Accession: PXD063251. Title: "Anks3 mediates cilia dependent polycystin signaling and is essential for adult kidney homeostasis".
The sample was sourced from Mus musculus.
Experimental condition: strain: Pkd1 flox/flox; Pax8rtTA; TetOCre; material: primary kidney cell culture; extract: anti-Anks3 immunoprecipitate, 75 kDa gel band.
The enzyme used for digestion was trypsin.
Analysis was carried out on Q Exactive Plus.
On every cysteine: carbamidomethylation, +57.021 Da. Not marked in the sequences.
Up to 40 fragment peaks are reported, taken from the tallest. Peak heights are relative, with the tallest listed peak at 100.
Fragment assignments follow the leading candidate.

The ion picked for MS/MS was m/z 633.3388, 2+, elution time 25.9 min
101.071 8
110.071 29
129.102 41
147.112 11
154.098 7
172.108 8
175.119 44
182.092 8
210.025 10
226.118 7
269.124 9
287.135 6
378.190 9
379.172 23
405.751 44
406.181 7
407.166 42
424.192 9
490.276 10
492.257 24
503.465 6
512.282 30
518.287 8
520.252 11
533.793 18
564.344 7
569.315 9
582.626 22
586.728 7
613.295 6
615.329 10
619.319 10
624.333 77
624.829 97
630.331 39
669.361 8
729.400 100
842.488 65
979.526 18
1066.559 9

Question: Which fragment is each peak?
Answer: y1 +R at 175.119, y5 at 630.331, y6 +V at 729.400, y7 +I at 842.488, y8^2+ +H at 490.276, y9 +S at 1066.559, y9^2+ at 533.793, y10^2+ +A at 569.315, b3 +QAS at 287.135, b4 +H at 424.192, y5-NH3 at 613.295, b2-H2O at 182.092, b3-H2O at 269.124, b4-H2O at 406.181, b4-NH3 at 407.166, b5-NH3 at 520.252, b6-NH3 at 619.319, a1 at 101.071, a2 at 172.108, precursor-H2O^2+ at 624.333, precursor-NH3^2+ at 624.829, imm H at 110.071

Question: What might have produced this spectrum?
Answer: QASHIVQQAQR
How sure: confident

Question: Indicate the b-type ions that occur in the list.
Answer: b3 and b4.

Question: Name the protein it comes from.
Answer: Pleckstrin homology-like domain family B member 2 (Phldb2, Q8K1N2), residues 767 to 777.

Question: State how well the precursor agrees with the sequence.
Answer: Theoretical m/z = 633.3391, thus error = -0.5 ppm.

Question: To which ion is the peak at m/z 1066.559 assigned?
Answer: That's y9 at m/z 1066.559, in other words the last 9 residues (SHIVQQAQR), charge 1+.